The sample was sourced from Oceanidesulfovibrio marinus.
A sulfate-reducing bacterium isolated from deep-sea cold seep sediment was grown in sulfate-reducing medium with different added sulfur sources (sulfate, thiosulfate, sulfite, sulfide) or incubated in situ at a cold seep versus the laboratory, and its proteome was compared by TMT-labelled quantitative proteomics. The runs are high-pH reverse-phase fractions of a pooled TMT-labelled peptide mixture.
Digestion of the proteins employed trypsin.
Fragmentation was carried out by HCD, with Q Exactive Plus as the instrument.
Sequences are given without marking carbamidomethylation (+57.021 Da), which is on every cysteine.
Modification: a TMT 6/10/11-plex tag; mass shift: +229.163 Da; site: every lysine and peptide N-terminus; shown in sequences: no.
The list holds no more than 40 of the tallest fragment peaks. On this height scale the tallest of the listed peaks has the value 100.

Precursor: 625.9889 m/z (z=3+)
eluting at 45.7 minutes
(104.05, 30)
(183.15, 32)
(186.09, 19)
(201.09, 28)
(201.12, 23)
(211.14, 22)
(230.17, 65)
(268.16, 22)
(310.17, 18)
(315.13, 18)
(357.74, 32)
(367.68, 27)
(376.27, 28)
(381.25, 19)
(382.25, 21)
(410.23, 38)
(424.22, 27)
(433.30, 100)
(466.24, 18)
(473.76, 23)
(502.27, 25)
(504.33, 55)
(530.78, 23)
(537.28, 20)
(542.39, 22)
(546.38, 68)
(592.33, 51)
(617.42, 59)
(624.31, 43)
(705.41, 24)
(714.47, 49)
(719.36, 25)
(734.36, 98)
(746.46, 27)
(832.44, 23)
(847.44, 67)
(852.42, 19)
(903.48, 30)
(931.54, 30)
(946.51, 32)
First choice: FSQITSMDLSAYAGR (fairly confident)
Modifications: only the fixed ones | Elemental formula: C79[13C]4H131N20[15N]O26S | Monoisotopic mass: 1874.9399 Da | Error: +2.6 ppm | Bonds covered: 6 of 14 | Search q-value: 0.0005 | Observed mass: 1874.945 Da | Residues the ladder does not order: F1-Q3, T5-M7, D8-L9, Y12-R15
Fragment assignments:
104.05	imm M
230.17	whole tag
466.24	y4
537.28	y5
592.33	b3
624.31	y6
705.41	b4
852.42	y8
Probably mixed in: ELM(ox)DIVGGAEALKG, 3+, precursor 626.35. Ions: y2 433.30, y3 546.38, y4 617.42, b4 734.36, y5 746.46, b5 847.44, y8 931.54, b6 946.51